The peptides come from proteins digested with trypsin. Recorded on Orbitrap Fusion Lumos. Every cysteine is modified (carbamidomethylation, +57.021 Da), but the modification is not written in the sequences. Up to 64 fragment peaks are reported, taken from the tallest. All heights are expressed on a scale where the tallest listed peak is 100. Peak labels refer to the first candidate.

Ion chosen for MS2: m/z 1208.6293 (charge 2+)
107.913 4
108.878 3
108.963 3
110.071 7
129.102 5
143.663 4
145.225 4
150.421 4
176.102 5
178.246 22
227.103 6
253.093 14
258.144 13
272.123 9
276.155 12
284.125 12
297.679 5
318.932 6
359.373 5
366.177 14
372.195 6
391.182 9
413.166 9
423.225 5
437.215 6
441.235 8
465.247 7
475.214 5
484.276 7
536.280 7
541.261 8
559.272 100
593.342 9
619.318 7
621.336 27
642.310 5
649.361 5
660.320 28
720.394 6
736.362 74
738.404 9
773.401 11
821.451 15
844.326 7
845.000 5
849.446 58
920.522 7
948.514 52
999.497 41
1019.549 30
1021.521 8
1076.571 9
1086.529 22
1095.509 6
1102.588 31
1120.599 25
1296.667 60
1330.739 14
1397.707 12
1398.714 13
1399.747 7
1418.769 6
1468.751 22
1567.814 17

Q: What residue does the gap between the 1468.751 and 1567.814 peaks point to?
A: Taking the difference yields 99.063, in agreement with valine (V), residue mass 99.068.

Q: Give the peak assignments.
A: [(559.27, "y5"), (736.36, "b7"), (1296.67, "y12"), (849.45, "b8"), (948.51, "b9"), (999.50, "y9"), (1102.59, "b11-H2O"), (1019.55, "b10"), (660.32, "y6"), (621.34, "b6"), (1120.60, "b11"), (1086.53, "y10"), (1468.75, "y14"), (1567.81, "y15"), (821.45, "a8"), (253.09, "internal HD"), (1330.74, "b13"), (366.18, "internal LHD"), (1398.71, "y13 M+1"), (258.14, "y2-H2O"), (284.13, "internal PAD"), (276.16, "y2"), (1397.71, "y13"), (773.40, "y7"), (272.12, "internal AEA"), (413.17, "internal PADE"), (391.18, "y3"), (593.34, "a6"), (441.24, "internal PELT"), (541.26, "y5-H2O"), (484.28, "b5"), (465.25, "internal HDIV"), (1399.75, "b14-H2O"), (110.07, "imm(H)"), (920.52, "a9"), (227.10, "internal PE"), (437.22, "internal ALHD"), (642.31, "y6-H2O"), (129.10, "y1-H2O")]

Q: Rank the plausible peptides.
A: VAEALHDIVATPISPELTPADEK (prob. 0.99)